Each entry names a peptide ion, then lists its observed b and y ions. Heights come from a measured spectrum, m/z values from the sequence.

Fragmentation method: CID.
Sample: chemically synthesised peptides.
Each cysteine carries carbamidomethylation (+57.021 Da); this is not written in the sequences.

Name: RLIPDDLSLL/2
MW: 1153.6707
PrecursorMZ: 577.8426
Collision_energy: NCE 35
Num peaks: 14
245.186 22 y2
332.218 9 y3
355.695 9 b6++
383.277 100 b3
412.237 4 b7++
455.753 17 b8++
512.295 91 b9++
560.329 17 y5
595.356 4 b5
710.383 4 b6
772.409 83 y7
823.467 26 b7
910.499 65 b8
1023.583 35 b9

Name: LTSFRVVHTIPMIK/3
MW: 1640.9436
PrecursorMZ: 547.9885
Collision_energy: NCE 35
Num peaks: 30
215.139 8 b2
244.649 2 y4++
260.197 3 y2
352.708 2 b6++
391.237 2 y3
402.242 4 b7++
420.244 16 y7++
449.239 3 b4
469.778 4 y8++
470.772 21 b8++
488.290 23 y4
519.312 5 y9++
521.296 14 b9++
577.838 5 b10++
597.363 3 y10++
601.374 8 y5
605.341 3 b5
626.364 7 b11++
670.897 7 y11++
691.884 31 b12++
702.422 38 y6
704.409 9 b6
714.413 100 y12++
748.426 24 b13++
764.937 45 y13++
803.477 16 b7
839.481 9 y7
940.536 5 b8
1041.584 2 b9
1154.668 7 b10

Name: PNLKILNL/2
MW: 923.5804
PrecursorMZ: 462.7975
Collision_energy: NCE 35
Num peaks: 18
132.102 3 y1
212.103 84 b2
227.145 6 b4++
246.145 46 y2
283.687 1 b5++
325.187 43 b3
340.229 7 b6++
359.229 16 y3
397.250 82 b7++
414.271 1 y7++
453.282 27 b4
472.313 6 y4
566.366 31 b5
600.408 60 y5
679.450 76 b6
713.492 100 y6
793.493 36 b7
827.535 51 y7

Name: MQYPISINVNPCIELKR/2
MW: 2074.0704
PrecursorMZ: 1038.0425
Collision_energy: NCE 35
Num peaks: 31
416.298 3 y3
423.170 7 b3
520.222 3 b4
545.341 7 y4
633.307 3 b5
658.425 2 y5
678.377 2 y11++
720.339 3 b6
721.893 8 y12++
778.435 3 y13++
818.455 15 y6
826.961 100 y14++
833.423 8 b7
908.493 68 y15++
915.508 56 y7
947.466 4 b8
972.522 3 y16++
1029.551 42 y8
1046.534 1 b9
1128.619 18 y9
1160.577 6 b10
1242.662 55 y10
1355.746 19 y11
1442.778 27 y12
1530.744 2 b13
1555.862 3 y13
1652.915 21 y14
1659.787 2 b14
1772.871 1 b15
1815.979 4 y15
1900.966 3 b16

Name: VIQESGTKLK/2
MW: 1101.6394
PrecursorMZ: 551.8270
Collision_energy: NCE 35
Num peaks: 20
213.160 25 b2
260.197 11 y2
317.200 5 y6++
341.218 18 b3
381.721 3 y7++
388.292 7 y3
422.232 3 b8++
445.751 87 y8++
470.261 16 b4
478.774 15 b9++
489.340 8 y4
502.293 75 y9++
546.361 11 y5
614.314 3 b6
633.393 56 y6
715.362 7 b7
762.436 77 y7
843.457 8 b8
890.494 100 y8
956.541 28 b9

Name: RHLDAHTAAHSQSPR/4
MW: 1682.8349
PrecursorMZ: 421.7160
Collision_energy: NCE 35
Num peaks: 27
261.643 3 b4++
272.172 2 y2
287.651 5 y5++
294.167 2 b2
297.161 1 b5++
356.180 4 y6++
359.204 16 y3
364.516 11 y10+++
365.691 7 b6++
370.857 7 b10+++
388.195 100 y11+++
391.699 2 y7++
399.867 4 b11+++
407.251 3 b3
427.217 1 y8++
442.553 3 b12+++
451.733 2 b8++
464.232 1 y13+++
477.741 16 y9++
487.262 8 y4
509.919 3 y14+++
522.278 60 b4
546.271 4 y10++
555.781 6 b10++
574.294 8 y5
581.789 2 y11++
593.315 6 b5

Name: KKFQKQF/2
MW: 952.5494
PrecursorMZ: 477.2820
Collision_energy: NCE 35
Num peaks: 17
166.086 19 y1
257.197 8 b2
266.666 2 b4++
275.653 26 y4++
294.145 7 y2
330.713 6 b5++
349.187 5 y5++
394.742 100 b6++
404.266 63 b3
413.235 21 y6++
422.240 25 y3
532.324 21 b4
550.298 7 y4
660.419 38 b5
697.367 34 y5
788.478 7 b6
825.462 24 y6

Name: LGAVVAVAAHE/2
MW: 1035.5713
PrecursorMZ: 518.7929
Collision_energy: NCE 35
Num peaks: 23
171.113 6 b2
242.150 22 b3
285.119 11 y2
299.153 2 y6++
341.218 33 b4
356.156 23 y3
398.222 5 y8++
427.194 41 y4
433.740 3 y9++
440.287 45 b5
445.266 20 b10++
462.251 7 y10++
511.324 22 b6
526.262 27 y5
597.299 89 y6
610.392 28 b7
681.429 24 b8
696.367 100 y7
752.466 10 b9
795.436 15 y8
866.473 9 y9
889.525 13 b10
923.495 6 y10